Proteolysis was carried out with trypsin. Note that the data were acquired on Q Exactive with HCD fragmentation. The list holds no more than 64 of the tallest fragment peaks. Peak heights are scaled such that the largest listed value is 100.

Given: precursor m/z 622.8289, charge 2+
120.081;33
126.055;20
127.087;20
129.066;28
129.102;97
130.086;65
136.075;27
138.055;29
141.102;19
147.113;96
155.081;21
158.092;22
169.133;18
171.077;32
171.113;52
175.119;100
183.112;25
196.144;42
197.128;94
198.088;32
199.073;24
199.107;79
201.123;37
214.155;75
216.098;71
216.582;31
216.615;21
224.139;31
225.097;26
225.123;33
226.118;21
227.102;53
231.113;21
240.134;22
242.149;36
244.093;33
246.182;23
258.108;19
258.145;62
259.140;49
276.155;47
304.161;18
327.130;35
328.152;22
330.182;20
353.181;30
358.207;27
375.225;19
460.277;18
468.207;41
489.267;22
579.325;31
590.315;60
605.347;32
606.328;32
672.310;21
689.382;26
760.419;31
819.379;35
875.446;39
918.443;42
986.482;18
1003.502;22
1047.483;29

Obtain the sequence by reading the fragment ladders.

Precursor m/z = 622.8289, charge = 2+, neutral mass = 1243.643 Da.

Series: y; read from: C-terminus; start: water plus a proton (19.018):
y1 147.113: +128.095 = K
y2 276.155: +129.042 = E
y3 375.225: +99.070 = V
y4 489.267: +114.042 = N
y5 590.315: +101.048 = T
y6 689.382: +99.067 = V
y7 760.419: +71.037 = A
y8 875.446: +115.027 = D
y9 1003.502: +128.056 = Q
Delta mass, final y ion to intact peptide (MH+): 241.15 = perhaps L/I + Q (order unknown)

Reading, N- to C-terminus: [241.15]QDAVTNVEK (unresolved stretches are given as masses).

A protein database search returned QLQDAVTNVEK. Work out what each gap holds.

The gap of 241.15 is QL, calculated 241.143.
Its calculated mass is 1243.641 Da, and the precursor gives 1243.643.

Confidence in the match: confident
Matched peaks: y1-18 = 129.102 | y1 = 147.113 | a2 = 214.155 | y1-17 = 130.086 | y2-18 = 258.145 | y5 = 590.315 | y2 = 276.155 | b4-17 = 468.207 | y8 = 875.446 | b2 = 242.149 | b2-17 = 225.123 | y7 = 760.419 | b2-18 = 224.139 | b3-17 = 353.181 | y6 = 689.382 | y9 = 1003.502 | y4 = 489.267 | y3 = 375.225 | y9-17 = 986.482
Probable second peptide in the scan: TPEVDDEALEK/2 at m/z 623.30, with b2 = 199.107 | b3 = 328.152 | y4 = 460.277 | y8 = 918.443 | y9 = 1047.483